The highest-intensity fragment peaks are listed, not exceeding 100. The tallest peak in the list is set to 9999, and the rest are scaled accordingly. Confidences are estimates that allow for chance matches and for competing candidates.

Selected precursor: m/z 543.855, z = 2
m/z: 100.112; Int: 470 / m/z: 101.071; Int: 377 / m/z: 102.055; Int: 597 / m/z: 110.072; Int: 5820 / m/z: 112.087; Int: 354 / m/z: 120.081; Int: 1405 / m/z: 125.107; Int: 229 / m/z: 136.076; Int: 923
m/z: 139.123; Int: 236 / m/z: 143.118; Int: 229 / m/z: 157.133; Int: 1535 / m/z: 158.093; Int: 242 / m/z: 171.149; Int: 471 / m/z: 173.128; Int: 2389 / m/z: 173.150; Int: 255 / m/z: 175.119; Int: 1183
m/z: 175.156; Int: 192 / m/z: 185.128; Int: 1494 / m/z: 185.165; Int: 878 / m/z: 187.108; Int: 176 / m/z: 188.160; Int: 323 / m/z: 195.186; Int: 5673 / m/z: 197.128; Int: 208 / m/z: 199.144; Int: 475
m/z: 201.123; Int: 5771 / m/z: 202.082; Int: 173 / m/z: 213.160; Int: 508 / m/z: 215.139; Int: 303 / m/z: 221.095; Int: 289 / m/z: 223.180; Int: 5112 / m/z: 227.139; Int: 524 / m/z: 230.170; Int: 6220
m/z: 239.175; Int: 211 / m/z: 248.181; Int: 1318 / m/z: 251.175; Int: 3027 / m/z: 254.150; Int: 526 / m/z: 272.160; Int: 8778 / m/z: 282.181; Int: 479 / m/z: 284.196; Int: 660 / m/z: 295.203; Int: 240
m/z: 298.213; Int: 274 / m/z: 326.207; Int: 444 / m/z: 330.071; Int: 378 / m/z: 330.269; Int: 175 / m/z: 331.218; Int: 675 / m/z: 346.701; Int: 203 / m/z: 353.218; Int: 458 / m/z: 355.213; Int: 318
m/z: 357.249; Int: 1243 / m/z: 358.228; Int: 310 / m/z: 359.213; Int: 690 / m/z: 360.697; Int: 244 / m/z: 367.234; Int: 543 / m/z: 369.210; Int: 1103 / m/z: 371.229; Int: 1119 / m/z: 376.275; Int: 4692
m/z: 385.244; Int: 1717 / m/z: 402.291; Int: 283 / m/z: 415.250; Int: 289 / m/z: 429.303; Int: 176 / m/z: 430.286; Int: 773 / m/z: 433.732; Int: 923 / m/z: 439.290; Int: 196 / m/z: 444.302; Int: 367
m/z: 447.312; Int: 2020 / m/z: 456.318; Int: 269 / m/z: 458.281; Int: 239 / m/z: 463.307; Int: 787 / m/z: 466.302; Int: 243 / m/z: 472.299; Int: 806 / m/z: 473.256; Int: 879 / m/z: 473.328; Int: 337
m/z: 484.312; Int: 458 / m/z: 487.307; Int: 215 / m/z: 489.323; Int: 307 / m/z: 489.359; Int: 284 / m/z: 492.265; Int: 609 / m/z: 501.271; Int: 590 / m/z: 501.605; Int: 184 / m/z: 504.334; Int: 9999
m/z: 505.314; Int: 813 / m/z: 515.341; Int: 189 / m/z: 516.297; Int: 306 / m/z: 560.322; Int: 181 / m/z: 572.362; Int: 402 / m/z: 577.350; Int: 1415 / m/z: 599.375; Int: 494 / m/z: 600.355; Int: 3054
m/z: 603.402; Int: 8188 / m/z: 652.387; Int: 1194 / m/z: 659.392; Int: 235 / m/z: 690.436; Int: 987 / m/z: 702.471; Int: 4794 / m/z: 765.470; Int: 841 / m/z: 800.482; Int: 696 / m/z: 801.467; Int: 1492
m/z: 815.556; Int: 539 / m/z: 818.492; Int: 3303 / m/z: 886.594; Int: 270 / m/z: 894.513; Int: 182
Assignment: SLAIVVGAK(tmt) (99%)
Elemental formula: C47[13C]4H92N11[15N]O13
Matched intensity: 53%
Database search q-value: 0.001
Neutral mass: 1085.695 Da
Peak annotations:
y1+	376.275
y2+	447.312
y3+	504.334
y4+	603.402
y5+	702.471
y6+	815.556
y7+	886.594
b2+	201.123
b3+	272.160
b4+	385.244
b5+	484.312
y2-H2O+	429.303
y2-NH3+	430.286
y3-NH3+	487.307
b3-H2O+	254.150
b4-H2O+	367.234
b5-H2O+	466.302
a2+	173.128
a4+	357.249
a5+	456.318
internal LA-CO	157.133
internal VV-CO	171.149
internal LA	185.128
internal IV-CO	185.165
internal VV	199.144
internal IV	213.160
internal AIV	284.196
internal LAI	298.213
tag ion	230.170

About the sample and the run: The sample was taken from Staphylococcus aureus. Sample details: tmt mix: ticagrelor doses and temperatures (2D thermal proteome profiling). The digesting enzyme was trypsin. Which instrument? Q Exactive.